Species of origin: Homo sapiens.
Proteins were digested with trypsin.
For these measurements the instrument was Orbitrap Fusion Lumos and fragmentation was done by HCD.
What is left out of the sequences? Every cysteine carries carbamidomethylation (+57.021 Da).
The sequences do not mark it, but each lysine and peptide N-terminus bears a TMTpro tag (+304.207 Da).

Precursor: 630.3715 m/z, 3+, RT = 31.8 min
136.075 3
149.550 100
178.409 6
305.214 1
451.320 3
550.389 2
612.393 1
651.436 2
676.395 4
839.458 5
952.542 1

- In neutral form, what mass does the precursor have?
  1888.093 Da, from (m/z − 1.00728) × 3.

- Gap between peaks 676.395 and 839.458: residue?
  A difference of 163.063 is observed; it matches tyrosine (Y), residue mass 163.063.

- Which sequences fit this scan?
  ATAGAYIASQTVK
Confidence in the match: 99%
Could also be: none

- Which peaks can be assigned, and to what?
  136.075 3 imm. Y
149.550 100 ?
178.409 6 ?
305.214 1 whole tag
451.320 3 y(1)
550.389 2 y(2)
612.393 1 ?
651.436 2 y(3)
676.395 4 b(5)
839.458 5 b(6)
952.542 1 b(7)

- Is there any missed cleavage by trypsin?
  No missed cleavages.

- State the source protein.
  Proteasome subunit beta type-5 (PSMB5, P28074), residues 79 to 91.

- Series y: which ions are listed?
  y1, y2 and y3.